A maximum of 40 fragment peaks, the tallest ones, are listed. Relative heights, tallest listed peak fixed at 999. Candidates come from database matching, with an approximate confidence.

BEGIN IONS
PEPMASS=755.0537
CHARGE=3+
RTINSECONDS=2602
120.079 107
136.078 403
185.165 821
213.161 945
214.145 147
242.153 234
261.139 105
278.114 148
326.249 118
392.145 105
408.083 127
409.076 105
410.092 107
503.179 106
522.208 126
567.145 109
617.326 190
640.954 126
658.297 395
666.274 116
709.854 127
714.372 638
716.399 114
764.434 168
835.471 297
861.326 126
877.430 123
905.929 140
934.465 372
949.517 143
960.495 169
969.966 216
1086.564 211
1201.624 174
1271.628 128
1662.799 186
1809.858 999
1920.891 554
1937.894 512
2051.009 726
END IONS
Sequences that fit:
1) VLIQFEDFANHNAFELLSR (99%)
PTMs: none | Formula: C104H155N27O30 | Mass error: -1.8 ppm | Bond coverage: 9 of 18 | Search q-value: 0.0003 | Protein match: Malic enzyme (E6C27_scaffold82G003800, A0A5A7VH34) | Protein's organism: Cucumis melo | Observed mass: 2262.139 Da | Stretches of unproven order: V1-L2, E6-D7, F8-N10, F14-R19
Peak assignments: 120.079 -> F immonium; 185.165 -> a2; 213.161 -> b2; 242.153 -> internal IQ; 326.249 -> b3; 392.145 -> internal FED; 709.854 -> y12(2+); 764.434 -> y6; 835.471 -> y7; 949.517 -> y8; 1086.564 -> y9; 1662.799 -> y14; 1809.858 -> y15; 1920.891 -> y16-NH3; 1937.894 -> y16; 2051.009 -> y17

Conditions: Derived from Cucumis melo var. momordica. Sample details: material: phloem sap extracellular vesicles. Protein digestion was performed with trypsin. Spectra from TripleTOF 5600.